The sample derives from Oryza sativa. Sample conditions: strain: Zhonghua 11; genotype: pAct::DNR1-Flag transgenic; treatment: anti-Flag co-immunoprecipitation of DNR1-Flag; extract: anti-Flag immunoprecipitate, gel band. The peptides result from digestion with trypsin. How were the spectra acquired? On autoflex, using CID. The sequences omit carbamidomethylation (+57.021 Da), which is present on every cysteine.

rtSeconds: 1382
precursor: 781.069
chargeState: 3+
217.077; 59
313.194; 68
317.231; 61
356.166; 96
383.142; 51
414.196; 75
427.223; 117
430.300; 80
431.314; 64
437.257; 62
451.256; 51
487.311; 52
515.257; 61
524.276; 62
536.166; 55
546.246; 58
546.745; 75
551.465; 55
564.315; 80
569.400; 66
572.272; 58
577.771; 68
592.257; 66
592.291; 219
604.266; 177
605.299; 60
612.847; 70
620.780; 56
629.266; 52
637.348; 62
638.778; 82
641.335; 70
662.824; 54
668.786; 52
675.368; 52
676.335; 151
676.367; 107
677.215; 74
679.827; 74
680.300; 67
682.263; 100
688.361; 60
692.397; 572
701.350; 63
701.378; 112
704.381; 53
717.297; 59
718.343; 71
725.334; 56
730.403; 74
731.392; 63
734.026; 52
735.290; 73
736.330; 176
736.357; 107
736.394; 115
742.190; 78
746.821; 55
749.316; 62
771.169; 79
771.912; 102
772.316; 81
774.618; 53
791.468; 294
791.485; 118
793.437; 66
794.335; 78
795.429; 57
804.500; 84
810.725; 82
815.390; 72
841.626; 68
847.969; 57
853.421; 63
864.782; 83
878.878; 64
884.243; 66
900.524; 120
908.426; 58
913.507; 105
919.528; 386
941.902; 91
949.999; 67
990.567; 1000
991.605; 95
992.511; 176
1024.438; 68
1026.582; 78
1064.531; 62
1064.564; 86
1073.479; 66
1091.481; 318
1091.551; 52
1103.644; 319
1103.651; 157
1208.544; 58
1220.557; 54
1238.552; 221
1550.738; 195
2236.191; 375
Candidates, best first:
  TITEFGSPEEFLAQVDFLLGK - 0.90
Chemical formula: C109H165N23O34 | Matched intensity: 40% | Cleavages seen: 9 of 20 | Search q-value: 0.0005 | Residues whose order the peaks leave open: T1-F5, G6-S7, P8-E10, D16-F17, L18-K21
Peak labels: y4 = 430.300, y6 = 692.397, y7 = 791.468, y8 = 919.528, y9 = 990.567, y10 = 1103.644, b5 = 592.291, b7 = 736.357, b10 = 1091.481, b11 = 1238.552, b14 = 1550.738, y6-NH3 = 675.368, y8-H2O++ = 451.256, b4-H2O = 427.223, b7-H2O = 718.343, b8-H2O = 815.390, b10-H2O = 1073.479, b11-H2O = 1220.557, int(AQVD) = 414.196